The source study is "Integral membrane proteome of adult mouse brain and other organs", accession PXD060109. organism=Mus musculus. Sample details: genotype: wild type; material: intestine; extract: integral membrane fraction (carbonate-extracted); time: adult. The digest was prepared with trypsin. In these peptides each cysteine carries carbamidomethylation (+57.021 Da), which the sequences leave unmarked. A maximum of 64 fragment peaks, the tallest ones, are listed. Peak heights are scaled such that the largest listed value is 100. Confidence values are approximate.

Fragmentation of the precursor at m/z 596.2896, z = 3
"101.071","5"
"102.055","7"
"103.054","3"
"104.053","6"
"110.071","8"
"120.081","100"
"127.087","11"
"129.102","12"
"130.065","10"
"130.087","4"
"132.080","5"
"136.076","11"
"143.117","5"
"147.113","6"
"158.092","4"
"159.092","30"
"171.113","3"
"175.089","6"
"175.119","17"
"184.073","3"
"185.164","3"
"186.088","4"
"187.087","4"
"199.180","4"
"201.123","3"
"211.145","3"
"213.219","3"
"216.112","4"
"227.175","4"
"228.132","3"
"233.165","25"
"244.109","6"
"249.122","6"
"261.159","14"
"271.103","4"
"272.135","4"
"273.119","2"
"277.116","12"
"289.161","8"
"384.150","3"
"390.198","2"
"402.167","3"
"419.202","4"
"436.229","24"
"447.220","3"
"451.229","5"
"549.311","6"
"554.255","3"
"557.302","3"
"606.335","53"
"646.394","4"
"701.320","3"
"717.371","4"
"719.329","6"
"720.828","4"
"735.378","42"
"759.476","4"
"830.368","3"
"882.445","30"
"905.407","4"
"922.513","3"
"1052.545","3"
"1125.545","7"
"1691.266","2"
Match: LFESGQGWFEGLFNR
Match probability: 0.99
Modifications: none
Chemical formula: C84H115N21O23
Calculated monoisotopic mass: 1785.8475 Da
Bonds covered: 11 of 14
Measured neutral mass: 1785.847 Da
Residues whose order the peaks leave open: L1-F2, S4-Q6
Identified fragments: imm(Q) 101.071 | imm(E) 102.055 | imm(F) 120.081 | internal GL-CO 143.117 | y1-NH3 158.092 | imm(W) 159.092 | internal GL 171.113 | y1 175.119 | internal GQ 186.088 | internal GW-CO 216.112 | a2 233.165 | internal GW 244.109 | internal FE-CO 249.122 | b2 261.159 | y2-NH3 272.135 | internal SGQ 273.119 | internal FE 277.116 | y2 289.161 | b3 390.198 | y3-NH3 419.202 | y3 436.229 | internal FEGL 447.220 | y4 549.311 | y5 606.335 | b7-H2O 701.320 | y6-H2O 717.371 | b7 719.329 | y6 735.378 | y7 882.445 | b8 905.407 | y9 1125.545